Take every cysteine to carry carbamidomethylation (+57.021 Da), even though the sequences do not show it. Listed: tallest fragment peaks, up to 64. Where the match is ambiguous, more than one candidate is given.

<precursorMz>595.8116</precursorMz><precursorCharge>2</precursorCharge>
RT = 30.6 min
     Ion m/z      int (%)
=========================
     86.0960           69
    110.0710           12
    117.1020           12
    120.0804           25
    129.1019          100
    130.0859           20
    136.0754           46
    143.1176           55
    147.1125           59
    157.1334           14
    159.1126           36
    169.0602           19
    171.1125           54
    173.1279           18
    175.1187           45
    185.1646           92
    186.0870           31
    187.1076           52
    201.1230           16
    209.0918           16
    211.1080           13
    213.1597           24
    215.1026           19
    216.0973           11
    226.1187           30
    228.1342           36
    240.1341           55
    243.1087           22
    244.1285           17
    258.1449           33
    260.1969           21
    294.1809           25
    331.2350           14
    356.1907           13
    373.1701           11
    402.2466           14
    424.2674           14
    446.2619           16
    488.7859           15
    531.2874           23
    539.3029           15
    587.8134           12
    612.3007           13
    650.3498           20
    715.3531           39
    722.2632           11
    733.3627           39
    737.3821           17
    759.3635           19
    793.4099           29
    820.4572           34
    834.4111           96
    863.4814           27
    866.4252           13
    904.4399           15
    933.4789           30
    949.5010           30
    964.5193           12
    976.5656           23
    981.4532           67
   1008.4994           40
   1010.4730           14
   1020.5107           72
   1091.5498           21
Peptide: VASVTW[Oxidation]EQVR
Match probability: 90%
Other possibilities: n/a
Molecular formula: C52H83N15O17
Matched intensity: 30%
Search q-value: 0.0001
Species: Prevotella intermedia
Observed mass: 1189.609 Da
Order not shown by the fragments: Q8-V9
Peak assignments: 143.1176 [a2]; 171.1125 [b2]; 175.1187 [y1]; 240.1341 [b3-H2O]; 258.1449 [b3]; 402.2466 [y3]; 531.2874 [y4]; 715.3531 [y5-H2O]; 733.3627 [y5]; 834.4111 [y6]; 933.4789 [y7]; 1020.5107 [y8]; 1091.5498 [y9]

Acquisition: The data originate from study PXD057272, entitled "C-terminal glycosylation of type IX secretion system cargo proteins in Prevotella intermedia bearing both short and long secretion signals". Sample organism: Prevotella intermedia ATCC 25611 = DSM 20706. Enzyme: trypsin. MS instrument: Orbitrap Fusion Lumos.